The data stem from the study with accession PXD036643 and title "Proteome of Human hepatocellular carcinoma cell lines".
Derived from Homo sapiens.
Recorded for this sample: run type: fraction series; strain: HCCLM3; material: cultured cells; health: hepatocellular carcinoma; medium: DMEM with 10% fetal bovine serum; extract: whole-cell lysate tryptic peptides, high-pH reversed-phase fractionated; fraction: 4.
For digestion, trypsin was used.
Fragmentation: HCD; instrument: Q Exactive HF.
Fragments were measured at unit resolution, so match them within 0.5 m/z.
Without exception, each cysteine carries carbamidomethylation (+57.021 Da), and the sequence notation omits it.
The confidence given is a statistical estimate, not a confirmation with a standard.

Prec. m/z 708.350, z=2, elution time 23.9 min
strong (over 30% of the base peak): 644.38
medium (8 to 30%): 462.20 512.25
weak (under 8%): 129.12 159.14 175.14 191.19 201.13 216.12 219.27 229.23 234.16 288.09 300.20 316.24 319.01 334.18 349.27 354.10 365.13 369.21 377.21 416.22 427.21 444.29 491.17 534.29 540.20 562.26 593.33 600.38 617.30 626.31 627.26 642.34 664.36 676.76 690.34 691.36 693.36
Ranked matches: none found